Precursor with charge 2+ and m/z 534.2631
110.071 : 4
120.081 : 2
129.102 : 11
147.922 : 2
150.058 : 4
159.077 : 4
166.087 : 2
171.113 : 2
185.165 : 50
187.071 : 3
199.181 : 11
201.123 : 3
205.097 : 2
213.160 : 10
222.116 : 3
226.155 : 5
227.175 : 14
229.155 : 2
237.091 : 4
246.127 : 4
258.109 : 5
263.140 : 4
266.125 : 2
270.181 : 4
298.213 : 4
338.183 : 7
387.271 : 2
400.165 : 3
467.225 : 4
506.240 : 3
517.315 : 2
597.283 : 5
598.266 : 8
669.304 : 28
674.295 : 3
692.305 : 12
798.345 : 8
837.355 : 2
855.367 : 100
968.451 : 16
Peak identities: 338.18 [y2+ +RY] | 467.23 [y3+ +E] | 598.27 [y4+ +M] | 669.30 [y5+ +A] | 798.35 [y6+ +E] | 855.37 [y7+ +G] | 968.45 [y8+ +L] | 213.16 [b2+ +VL] | 270.18 [b3+ +G] | 837.36 [y7-H2O+] | 185.17 [a2+] | 159.08 [internal-GE-CO] | 171.11 [internal-LG] | 187.07 [internal-GE] | 258.11 [internal-GEA]
Top hit: VLGEAMERY [confident, 99%]
Mods: none | Chemical formula: C46H74N12O15S | Error: -0.1 ppm | Intensity explained: 69% | From protein: Threonine--tRNA ligase, cytoplasmic (tars-1, P52709) | Observed mass: 1066.512 Da | Residues whose order the peaks leave open: R8-Y9

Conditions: Sample: Caenorhabditis elegans. Sample details: strain: syp-4::ha(ie29); gfp::cosa-1(meIs8); genotype: HA-tagged SYP-4, GFP-tagged COSA-1; material: meiotic nuclei from germline; time: young adult (48 hours after L1); medium: peptone-enriched nematode growth medium with E. coli OP50; treatment: bait: anti-HA antibody (SYP-4::HA); extract: anti-HA immunoprecipitation, in-gel digestion. enzyme=chymotrypsin.